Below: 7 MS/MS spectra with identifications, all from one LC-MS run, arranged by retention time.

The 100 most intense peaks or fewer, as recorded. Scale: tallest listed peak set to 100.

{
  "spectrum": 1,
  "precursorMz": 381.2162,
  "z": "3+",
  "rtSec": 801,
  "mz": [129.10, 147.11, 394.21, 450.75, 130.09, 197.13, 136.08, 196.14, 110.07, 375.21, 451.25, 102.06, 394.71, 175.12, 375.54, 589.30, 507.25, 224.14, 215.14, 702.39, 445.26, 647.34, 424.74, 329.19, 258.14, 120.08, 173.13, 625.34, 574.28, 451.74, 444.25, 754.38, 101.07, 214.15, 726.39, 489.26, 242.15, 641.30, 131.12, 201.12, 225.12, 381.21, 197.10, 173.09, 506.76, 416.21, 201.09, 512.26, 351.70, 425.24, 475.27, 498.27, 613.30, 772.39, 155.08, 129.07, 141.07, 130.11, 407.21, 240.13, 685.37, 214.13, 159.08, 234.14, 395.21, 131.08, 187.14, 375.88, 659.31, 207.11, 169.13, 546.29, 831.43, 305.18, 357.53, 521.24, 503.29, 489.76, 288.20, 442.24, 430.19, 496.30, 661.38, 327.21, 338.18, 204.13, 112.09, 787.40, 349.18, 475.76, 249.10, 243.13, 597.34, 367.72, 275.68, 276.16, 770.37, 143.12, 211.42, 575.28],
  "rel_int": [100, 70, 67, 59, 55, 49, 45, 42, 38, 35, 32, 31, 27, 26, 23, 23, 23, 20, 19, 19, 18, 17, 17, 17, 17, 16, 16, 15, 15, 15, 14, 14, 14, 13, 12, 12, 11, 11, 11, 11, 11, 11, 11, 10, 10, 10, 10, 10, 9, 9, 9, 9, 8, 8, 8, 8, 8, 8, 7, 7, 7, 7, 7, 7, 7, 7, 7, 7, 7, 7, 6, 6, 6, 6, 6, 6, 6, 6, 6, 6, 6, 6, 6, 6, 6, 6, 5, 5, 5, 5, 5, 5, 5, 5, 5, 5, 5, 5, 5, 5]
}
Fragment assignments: a1 (101.07), imm(E) (102.06), imm(R-NH3) (112.09), y1-H2O (129.10), y1-NH3 (130.09), y1-H2O 13C (130.11), y1 (147.11), a2 (214.15), b2-H2O (224.14), b2-NH3 (225.12), b2 (242.15), y2-H2O (258.14), b5-H2O++ (275.68), y2 (276.16), int. LGR (327.21), b7-H2O++ (367.72), precursor-H2O+++ (375.21), precursor-H2O+++ 13C (375.54), precursor-H2O+++ 13C2 (375.88), precursor+++ (381.21), y7++ (394.21), y7++ 13C (394.71), y7++ 13C2 (395.21), b8-H2O++ (424.74), b8-H2O++ 13C (425.24), y8-NH3++ (442.24), y8++ (450.75), y8++ 13C (451.25), b9-H2O++ (489.26), b9-H2O++ 13C (489.76), b9++ (498.27), y5 (574.28), y5 13C (575.28), y7-NH3 (770.37), y7 (787.40)
Leading candidate: QLLGRPSNEK (0.99)
Chemical formula: C48H84N16O16
Monoisotopic mass: 1140.6251 Da
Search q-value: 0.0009
Residues the ladder does not order: Q1-L2, G4-R5, P6-N8

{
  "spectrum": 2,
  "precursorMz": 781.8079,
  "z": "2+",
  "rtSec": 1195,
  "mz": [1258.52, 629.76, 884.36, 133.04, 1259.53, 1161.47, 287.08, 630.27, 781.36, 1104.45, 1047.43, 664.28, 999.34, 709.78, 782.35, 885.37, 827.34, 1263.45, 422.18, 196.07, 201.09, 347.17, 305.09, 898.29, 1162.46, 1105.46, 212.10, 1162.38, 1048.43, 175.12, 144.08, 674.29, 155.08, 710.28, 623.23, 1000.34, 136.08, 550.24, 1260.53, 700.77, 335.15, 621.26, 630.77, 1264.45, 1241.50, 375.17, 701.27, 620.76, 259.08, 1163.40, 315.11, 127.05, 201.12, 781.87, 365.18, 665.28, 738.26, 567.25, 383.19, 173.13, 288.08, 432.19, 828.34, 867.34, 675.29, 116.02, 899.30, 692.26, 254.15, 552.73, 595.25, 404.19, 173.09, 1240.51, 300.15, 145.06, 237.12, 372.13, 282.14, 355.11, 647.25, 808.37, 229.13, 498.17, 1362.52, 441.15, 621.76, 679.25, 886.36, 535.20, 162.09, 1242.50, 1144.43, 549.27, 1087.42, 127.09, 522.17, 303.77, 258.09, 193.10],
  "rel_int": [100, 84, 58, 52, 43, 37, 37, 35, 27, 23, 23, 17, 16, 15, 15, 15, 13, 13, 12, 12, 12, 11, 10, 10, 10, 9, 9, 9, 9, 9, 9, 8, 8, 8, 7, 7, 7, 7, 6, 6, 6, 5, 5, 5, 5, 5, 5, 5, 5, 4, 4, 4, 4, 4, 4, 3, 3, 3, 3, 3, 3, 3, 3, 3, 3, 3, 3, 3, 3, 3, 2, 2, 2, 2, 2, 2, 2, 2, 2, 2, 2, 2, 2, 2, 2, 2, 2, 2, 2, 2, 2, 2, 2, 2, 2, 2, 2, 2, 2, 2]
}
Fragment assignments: imm(C(cam)) (133.04), imm(Y) (136.08), a2 (173.09), y1 (175.12), b2 (201.09), b3-H2O (282.14), b3 (300.15), b4-H2O (383.19), y4 (623.23), y5 (738.26), y6 (898.29), y6 13C (899.30), y7 (999.34), y7 13C (1000.34), y9 (1263.45), y9 13C (1264.45), y10 (1362.52)
Leading candidate: EAVTYTC[Carbamidomethyl]DC[Carbamidomethyl]C[Carbamidomethyl]QR (0.90)
Chemical formula: C60H95N19O24S3
Monoisotopic mass: 1561.5959 Da
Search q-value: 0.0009
Residues the ladder does not order: E1-A2, T4-Y5, C9-Q11

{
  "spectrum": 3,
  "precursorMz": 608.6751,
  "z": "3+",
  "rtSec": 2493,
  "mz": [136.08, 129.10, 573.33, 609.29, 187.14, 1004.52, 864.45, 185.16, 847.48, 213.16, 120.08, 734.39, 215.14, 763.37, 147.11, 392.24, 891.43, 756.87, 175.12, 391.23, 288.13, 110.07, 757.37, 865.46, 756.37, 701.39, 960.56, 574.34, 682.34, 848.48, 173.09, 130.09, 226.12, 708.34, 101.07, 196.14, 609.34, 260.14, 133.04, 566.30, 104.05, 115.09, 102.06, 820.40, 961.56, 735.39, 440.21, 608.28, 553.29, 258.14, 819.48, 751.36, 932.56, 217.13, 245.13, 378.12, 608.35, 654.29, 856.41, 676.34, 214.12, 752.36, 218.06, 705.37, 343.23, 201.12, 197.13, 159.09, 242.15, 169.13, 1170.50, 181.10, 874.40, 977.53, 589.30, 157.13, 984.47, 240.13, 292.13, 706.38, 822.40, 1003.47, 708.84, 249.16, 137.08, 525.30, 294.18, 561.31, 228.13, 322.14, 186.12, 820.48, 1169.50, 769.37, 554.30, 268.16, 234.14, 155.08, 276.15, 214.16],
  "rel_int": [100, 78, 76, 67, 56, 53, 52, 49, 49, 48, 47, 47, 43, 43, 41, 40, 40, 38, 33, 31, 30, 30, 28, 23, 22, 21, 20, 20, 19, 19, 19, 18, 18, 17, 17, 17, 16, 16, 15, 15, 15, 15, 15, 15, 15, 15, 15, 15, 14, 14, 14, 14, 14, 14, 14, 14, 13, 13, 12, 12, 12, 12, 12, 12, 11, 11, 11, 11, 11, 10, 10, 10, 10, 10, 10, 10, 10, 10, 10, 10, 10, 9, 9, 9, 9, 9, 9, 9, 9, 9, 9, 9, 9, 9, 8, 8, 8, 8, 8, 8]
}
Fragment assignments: imm(Q) (101.07), imm(Y) (136.08), imm(Y) 13C (137.08), y1 (175.12), int. GPA (226.12), b6 (566.30), y5 (573.33), y5 13C (574.34), y6 (701.39), b8 (734.39), b8 13C (735.39), a9 (819.48), a9 13C (820.48), b9 (847.48), b9 13C (848.48), y7 (864.45), y7 13C (865.46), a10 (932.56), b10 (960.56), y8 (977.53)
Leading candidate: RGPPTGPALIYQPTTVR (0.99)
Chemical formula: C82H134N24O23
Monoisotopic mass: 1823.0054 Da
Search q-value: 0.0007
Residues the ladder does not order: R1-G6, P7-A8, P13-V16

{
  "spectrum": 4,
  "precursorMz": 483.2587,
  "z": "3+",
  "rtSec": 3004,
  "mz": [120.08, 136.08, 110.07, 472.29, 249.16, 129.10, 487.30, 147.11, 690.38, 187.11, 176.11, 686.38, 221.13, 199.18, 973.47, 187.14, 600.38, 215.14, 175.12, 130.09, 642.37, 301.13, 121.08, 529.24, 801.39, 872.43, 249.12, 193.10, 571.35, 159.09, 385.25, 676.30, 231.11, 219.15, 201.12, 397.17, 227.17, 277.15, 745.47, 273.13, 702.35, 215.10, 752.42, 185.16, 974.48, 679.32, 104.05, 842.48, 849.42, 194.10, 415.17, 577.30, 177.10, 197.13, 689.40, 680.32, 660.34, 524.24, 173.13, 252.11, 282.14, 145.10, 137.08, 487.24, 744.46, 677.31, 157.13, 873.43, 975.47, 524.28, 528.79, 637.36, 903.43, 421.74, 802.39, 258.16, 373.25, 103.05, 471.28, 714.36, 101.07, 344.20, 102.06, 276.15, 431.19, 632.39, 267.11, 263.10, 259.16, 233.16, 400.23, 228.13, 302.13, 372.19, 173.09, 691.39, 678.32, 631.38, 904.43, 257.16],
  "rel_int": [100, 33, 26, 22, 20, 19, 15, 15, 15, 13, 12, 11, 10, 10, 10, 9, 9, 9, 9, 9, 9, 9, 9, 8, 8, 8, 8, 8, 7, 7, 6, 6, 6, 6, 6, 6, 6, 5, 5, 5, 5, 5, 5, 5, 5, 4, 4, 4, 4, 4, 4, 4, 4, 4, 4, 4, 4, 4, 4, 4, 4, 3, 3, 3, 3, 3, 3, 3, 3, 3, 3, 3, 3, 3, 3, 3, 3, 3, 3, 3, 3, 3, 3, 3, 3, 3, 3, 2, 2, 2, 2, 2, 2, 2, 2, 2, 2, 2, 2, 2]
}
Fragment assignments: imm(E) (102.06), imm(M) (104.05), imm(H) (110.07), imm(F) (120.08), imm(F) 13C (121.08), y1-H2O (129.10), y1-NH3 (130.09), y1 (147.11), a2 (221.13), b2-H2O (231.11), b2 (249.12), b3-H2O (344.20), y9++ (487.24), y6 (714.36), y7 (801.39), y7 13C (802.39), y8 (872.43), y8 13C (873.43), y9 (973.47), y9 13C (974.48)
Leading candidate: FTLLTASGLHEMK (0.99)
Chemical formula: C65H106N16O19S
Monoisotopic mass: 1446.7541 Da
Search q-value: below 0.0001
Residues the ladder does not order: F1-T2, G8-M12
Probably mixed in: KASPFGGGFINVVR [z=3] - y1 (175.12), y3 (373.25), y4 (487.30), y5 (600.38), b8 (702.35), b9 (849.42)

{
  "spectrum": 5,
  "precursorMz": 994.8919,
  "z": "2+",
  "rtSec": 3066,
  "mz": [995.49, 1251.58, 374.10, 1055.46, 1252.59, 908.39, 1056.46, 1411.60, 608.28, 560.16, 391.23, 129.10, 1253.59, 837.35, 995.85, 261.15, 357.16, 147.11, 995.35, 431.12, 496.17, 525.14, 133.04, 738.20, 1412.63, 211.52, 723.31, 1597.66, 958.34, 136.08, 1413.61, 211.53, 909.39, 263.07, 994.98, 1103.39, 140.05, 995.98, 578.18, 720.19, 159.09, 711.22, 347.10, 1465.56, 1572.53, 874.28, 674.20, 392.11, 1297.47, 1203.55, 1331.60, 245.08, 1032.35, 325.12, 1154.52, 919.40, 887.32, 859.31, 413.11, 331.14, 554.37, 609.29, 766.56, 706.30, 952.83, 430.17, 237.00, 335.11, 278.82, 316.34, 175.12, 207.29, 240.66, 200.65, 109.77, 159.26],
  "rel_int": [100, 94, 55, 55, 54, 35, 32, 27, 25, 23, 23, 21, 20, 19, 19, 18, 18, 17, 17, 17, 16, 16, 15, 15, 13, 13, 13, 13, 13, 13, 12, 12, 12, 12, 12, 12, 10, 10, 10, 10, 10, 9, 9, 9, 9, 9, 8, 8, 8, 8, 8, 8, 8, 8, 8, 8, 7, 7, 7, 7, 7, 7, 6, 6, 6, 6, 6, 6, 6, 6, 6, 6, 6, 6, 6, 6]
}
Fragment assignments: y1-H2O (129.10), imm(C(cam)) (133.04), y1 (147.11), b2 (245.08), int. DM[Oxidation] (263.07), int. GEC[Carbamidomethyl] (347.10), int. C[Carbamidomethyl]PV (357.16), b3-H2O (374.10), y3 (391.23), b3 (392.11), b4-H2O (431.12), b5-H2O (560.16), b5 (578.18), y5 (608.28), y5 13C (609.29), b6-CH4SO (674.20), y12++ (706.30), b6-H2O (720.19), y6 (723.31), b6 (738.20), y7 (837.35), y8 (908.39), y8 13C (909.39), y9 (1055.46), y9 13C (1056.46), y10 (1154.52), y11 (1251.58), y11 13C (1252.59), y11 13C2 (1253.59), y12 (1411.60), y14 (1597.66)
Leading candidate: EDM[Oxidation]GEC[Carbamidomethyl]PVFANDGC[Carbamidomethyl]PFK (0.99)
Chemical formula: C83H121N21O30S3
Monoisotopic mass: 1987.7750 Da
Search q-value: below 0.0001
Residues the ladder does not order: E1-D2, G4-E5, G13-C14, P15-F16

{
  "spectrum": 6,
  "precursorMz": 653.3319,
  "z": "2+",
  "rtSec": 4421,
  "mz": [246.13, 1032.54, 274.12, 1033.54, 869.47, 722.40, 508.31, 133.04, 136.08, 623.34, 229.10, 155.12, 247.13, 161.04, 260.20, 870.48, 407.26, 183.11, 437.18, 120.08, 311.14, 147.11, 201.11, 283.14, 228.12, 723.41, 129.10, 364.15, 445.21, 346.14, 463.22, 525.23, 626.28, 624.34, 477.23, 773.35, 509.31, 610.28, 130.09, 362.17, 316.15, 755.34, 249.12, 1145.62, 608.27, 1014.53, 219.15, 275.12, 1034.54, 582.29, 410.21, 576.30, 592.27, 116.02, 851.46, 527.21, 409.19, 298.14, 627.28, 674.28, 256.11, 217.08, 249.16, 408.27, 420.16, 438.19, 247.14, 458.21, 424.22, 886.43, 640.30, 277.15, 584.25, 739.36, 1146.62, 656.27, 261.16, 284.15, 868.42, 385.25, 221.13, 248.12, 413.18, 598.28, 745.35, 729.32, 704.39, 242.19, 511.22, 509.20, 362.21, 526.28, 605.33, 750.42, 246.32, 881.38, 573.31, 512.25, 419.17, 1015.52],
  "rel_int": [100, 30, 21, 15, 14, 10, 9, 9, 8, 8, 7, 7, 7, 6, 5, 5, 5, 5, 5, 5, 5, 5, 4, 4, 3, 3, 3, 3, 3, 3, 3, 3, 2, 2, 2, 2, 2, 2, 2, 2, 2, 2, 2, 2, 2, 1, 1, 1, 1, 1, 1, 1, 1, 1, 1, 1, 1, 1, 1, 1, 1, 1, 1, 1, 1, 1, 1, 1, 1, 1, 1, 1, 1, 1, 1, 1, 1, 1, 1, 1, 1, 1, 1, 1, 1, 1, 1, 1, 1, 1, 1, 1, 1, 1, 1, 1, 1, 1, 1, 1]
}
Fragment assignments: imm(F) (120.08), y1-H2O (129.10), y1-NH3 (130.09), a1 (133.04), imm(Y) (136.08), y1 (147.11), int. DT (217.08), int. FV-CO (219.15), int. TF-CO (221.13), y2-H2O (242.19), a2 (246.13), a2 13C (247.13), int. FV (247.14), int. TF (249.12), int. IY-CO (249.16), b2-H2O (256.11), y2 (260.20), int. FL (261.16), b2 (274.12), b2 13C (275.12), int. IY (277.15), int. YF-CO (283.14), int. YF-CO 13C (284.15), int. VDT-H2O (298.14), int. YF (311.14), int. VDT (316.15), int. DTF-H2O (346.14), int. FVD (362.17), int. TFL (362.21), int. DTF (364.15), y3 (407.26), y3 13C (408.27), a3 (409.19), int. YFV (410.21), b3-H2O (419.17), int. IYF (424.22), b3 (437.18), b3 13C (438.19), int. FVDT (463.22), int. DTFL (477.23), y4 (508.31), y4 13C (509.31), int. YFVD (525.23), b4 (584.25), y5-H2O (605.33), y5 (623.34), y5 13C (624.34), y6-H2O (704.39), y6 (722.40), y6 13C (723.41), y7-H2O (851.46), y7 (869.47), y7 13C (870.48), b7-H2O (881.38), y8-H2O (1014.53), y8-H2O 13C (1015.52), y8 (1032.54), y8 13C (1033.54), y8 13C2 (1034.54), y9 (1145.62), y9 13C (1146.62)
Leading candidate: C[Carbamidomethyl]IYFVDTFLK (0.99)
Chemical formula: C63H92N12O16S
Monoisotopic mass: 1304.6475 Da
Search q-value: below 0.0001
Residues the ladder does not order: none

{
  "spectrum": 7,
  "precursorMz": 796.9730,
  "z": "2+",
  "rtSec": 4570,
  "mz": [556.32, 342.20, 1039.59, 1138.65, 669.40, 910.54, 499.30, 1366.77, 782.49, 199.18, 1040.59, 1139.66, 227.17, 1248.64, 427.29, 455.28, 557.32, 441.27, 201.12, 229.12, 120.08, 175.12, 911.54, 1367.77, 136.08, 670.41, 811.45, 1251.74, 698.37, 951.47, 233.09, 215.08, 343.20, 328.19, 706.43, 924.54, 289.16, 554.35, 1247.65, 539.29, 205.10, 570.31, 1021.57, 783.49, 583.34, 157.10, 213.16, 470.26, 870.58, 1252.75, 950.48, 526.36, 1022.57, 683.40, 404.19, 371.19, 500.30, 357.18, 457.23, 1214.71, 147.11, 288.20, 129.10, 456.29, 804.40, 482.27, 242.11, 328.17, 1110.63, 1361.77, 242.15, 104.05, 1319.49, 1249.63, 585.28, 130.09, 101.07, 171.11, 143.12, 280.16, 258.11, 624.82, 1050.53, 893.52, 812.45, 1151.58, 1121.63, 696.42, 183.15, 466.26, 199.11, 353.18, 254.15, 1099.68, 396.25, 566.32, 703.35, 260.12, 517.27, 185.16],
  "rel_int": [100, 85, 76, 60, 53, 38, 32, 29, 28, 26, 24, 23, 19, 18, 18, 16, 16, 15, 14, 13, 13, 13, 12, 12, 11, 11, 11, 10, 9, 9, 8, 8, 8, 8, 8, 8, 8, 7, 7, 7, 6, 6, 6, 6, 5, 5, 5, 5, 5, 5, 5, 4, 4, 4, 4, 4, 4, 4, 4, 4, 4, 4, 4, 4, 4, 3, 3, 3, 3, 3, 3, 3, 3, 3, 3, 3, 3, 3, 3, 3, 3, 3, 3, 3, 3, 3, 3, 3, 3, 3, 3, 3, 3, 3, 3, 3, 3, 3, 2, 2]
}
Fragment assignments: imm(Q) (101.07), int. IG-CO (143.12), int. IG (171.11), y1 (175.12), int. IV-CO (185.16), a2 (199.18), int. LD-CO (201.12), int. IV (213.16), b2 (227.17), int. LD (229.12), int. QL (242.15), int. EQ (258.11), y2 (288.20), int. DIV (328.19), b3 (342.20), b3 13C (343.20), int. EQL-H2O (353.18), int. VEQ (357.18), int. EQL (371.19), a4 (427.29), int. LDIV (441.27), b4 (455.28), b4 13C (456.29), int. DIVE (457.23), int. IVEQ (470.26), y4-NH3 (482.27), y4 (499.30), y4 13C (500.30), a5 (526.36), y5-NH3 (539.29), b5 (554.35), y5 (556.32), y5 13C (557.32), y6 (669.40), y6 13C (670.41), b6 (683.40), y7 (782.49), y7 13C (783.49), b7 (811.45), b7 13C (812.45), y8-NH3 (893.52), y8 (910.54), y8 13C (911.54), b8 (924.54), y9-H2O (1021.57), y9 (1039.59), y9 13C (1040.59), y10-NH3 (1121.63), y10 (1138.65), y10 13C (1139.66), y11 (1251.74), y11 13C (1252.75), y12 (1366.77), y12 13C (1367.77)
Leading candidate: LLDIVEQLIGPNIR (0.99)
Chemical formula: C72H125N19O21
Monoisotopic mass: 1591.9297 Da
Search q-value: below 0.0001
Residues the ladder does not order: P11-N12

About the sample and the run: Sample source (organism): Actinia fragacea. Experimental condition: material: nematocysts; extract: SDT buffer protein extract, trypsin digest. enzyme=trypsin. Spectra were acquired on Q Exactive HF.